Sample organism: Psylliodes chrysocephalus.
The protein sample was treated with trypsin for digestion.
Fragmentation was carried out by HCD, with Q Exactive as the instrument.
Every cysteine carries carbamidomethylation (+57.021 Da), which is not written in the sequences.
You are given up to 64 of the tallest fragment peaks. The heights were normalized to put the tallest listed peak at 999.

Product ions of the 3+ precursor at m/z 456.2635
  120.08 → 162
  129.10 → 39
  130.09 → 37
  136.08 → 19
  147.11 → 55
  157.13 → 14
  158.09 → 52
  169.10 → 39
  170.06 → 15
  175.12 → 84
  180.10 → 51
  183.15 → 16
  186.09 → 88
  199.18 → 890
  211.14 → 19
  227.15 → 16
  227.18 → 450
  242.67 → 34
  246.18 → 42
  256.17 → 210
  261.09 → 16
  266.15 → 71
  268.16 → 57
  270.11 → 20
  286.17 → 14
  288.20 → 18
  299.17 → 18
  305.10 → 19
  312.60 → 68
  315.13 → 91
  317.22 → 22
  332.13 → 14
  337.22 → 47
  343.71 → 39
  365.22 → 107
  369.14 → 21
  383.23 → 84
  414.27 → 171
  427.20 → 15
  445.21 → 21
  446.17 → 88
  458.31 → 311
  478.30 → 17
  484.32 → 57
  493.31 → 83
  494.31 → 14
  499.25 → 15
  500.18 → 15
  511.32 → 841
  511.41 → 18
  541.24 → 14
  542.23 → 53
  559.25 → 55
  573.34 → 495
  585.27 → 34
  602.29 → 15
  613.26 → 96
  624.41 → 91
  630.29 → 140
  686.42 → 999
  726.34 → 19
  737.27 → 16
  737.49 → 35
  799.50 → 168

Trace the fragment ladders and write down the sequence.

With m/z 456.2635 and charge 3+, the precursor has a neutral mass of 1365.769 Da.

From the C-terminus, the y series, with water plus one proton (19.018) as its origin:
y1 147.11: +128.09 = K
y2 246.18: +99.07 = V
y3 317.22: +71.04 = A
y4 414.27: +97.05 = P
y5 511.32: +97.05 = P
y6 624.41: +113.09 = L/I
y7 737.49: +113.08 = L/I
From the end of the y ladder to the whole peptide (MH+): 629.29 = a gap, left open

b series read N-terminus first; origin at a proton (1.007):
b2 186.09: +185.08 = possibly A + N, or G + Q (order not shown)
b3 315.13: +129.04 = E
b4 446.17: +131.04 = M
b5 559.25: +113.08 = L/I
b6 630.29: +71.04 = A

Putting the steps together: [185.08]EMLALLPPAVK. This is not a full sequence. L stands for leucine or isoleucine, which have the same mass.

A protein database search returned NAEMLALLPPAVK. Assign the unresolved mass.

185.08: NA, 185.080 by calculation
Calculated mass 1365.769 Da; observed 1365.769 Da.

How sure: 0.99
Peaks accounted for: 511.32 [y5] | 256.17 [y5++] | 414.27 [y4] | 630.29 [b6] | 365.22 [PPAV internal] | 613.26 [b6-NH3] | 624.41 [y6] | 315.13 [b3] | 186.09 [b2] | 446.17 [b4] | 266.15 [PPA internal] | 268.16 [PAV internal] | 559.25 [b5] | 147.11 [y1] | 542.23 [b5-NH3] | 158.09 [a2] | 246.18 [y2] | 129.10 [y1-H2O] | 130.09 [y1-NH3] | 737.49 [y7] | 317.22 [y3] | 445.21 [AEML internal] | 726.34 [b7-NH3] | 602.29 [a6] | 541.24 [b5-H2O] | 332.13 [AEM internal]